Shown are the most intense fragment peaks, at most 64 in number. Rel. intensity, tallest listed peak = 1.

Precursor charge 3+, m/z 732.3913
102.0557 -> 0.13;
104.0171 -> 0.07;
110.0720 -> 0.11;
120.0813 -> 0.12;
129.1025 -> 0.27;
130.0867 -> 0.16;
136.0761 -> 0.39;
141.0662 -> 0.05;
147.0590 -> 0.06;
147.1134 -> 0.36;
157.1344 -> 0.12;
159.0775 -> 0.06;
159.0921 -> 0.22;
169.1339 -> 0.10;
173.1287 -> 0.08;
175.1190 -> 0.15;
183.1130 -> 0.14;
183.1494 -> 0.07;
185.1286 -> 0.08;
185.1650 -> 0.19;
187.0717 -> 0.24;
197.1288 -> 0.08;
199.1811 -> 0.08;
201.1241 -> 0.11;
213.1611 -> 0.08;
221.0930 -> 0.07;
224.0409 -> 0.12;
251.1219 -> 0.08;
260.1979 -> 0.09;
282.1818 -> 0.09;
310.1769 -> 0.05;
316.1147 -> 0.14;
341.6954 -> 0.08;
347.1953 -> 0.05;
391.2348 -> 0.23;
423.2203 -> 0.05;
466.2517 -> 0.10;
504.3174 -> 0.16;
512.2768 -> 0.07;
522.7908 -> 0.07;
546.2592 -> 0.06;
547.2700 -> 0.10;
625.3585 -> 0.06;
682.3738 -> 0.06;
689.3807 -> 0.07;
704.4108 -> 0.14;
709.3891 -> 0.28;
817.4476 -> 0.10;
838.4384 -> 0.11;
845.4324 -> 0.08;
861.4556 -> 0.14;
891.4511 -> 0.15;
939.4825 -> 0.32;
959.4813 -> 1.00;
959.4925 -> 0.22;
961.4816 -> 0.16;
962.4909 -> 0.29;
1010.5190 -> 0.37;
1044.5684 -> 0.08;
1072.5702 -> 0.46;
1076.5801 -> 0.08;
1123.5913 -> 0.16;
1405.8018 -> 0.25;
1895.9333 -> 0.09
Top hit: RFHAIGYNILATEGTAGYLK, 99%
Formula: C101H155N27O28
Calculated monoisotopic mass: 2194.1535 Da
Matched intensity: 56%
Cleavages seen: 12 of 19
From protein: Carbamoyl phosphate synthase pyrimidine-specific large chain (pyrAB, P25994)
Residues: 956-975
Stretches of unproven order: R1-A4, G14-Y18
Peaks accounted for: 147.1134 = y1, 260.1979 = y2, 709.3891 = y7, 838.4384 = y8, 939.4825 = y9, 1010.5190 = y10, 1123.5913 = y11, 512.2768 = b4, 625.3585 = b5, 682.3738 = b6, 341.6954 = b6^2, 845.4324 = b7, 423.2203 = b7^2, 959.4813 = b8, 1072.5702 = b9, 129.1025 = y1-H2O, 130.0867 = y1-NH3, 817.4476 = a7, 141.0662 = int(GT-H2O), 157.1344 = int(AI-CO), 159.0775 = int(GT), 185.1286 = int(AI), 187.0717 = int(EG), 221.0930 = int(GY), 102.0557 = immonium E, 110.0720 = immonium H, 120.0813 = immonium F, 136.0761 = immonium Y

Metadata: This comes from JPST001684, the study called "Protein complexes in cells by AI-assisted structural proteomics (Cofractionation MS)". The sample comes from Bacillus subtilis subsp. subtilis str. 168. The sample: strain: 168. The digestion used trypsin. MS used: Q Exactive.